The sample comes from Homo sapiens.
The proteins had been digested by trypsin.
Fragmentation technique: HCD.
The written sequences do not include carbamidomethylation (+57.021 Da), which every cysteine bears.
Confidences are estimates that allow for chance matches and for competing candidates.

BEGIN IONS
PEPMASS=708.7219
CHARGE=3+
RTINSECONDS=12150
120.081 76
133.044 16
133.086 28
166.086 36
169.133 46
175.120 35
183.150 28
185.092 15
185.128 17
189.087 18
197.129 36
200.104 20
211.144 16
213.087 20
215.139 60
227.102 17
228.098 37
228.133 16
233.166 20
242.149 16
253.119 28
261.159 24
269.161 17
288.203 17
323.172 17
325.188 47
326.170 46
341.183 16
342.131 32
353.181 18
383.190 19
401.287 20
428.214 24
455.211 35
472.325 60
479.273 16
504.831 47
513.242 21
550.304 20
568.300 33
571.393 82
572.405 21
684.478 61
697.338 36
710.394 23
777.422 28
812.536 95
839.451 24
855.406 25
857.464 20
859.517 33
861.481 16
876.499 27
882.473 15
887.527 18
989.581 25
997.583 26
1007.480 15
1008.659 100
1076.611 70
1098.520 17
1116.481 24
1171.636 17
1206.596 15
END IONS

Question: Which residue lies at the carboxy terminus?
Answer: R = arginine.

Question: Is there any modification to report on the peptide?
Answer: No, none.

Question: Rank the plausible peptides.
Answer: DPELLEGTCTPVQLVALIR
Reliability: near certain, 99%
Lower-ranked matches: none in contention

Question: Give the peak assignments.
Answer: 1008.659 is y(9), 812.536 is y(7), 571.393 is y(5), 684.478 is y(6), 472.325 is y(4), 504.831 is y(9) 2+, 325.188 is internal PVQ, 697.338 is b(6), 455.211 is b(4), 175.120 is y(1), 568.300 is b(5), 342.131 is b(3), 855.406 is b(8), 1116.481 is b(10), 401.287 is y(3), 213.087 is b(2), 288.203 is y(2), 133.044 is C(cam) immonium, 185.092 is a(2)

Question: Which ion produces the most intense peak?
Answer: The peak at m/z 1008.659 is assigned to y(9), which represents the last 9 residues (PVQLVALIR), charge 1+.

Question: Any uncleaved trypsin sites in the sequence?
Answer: None present.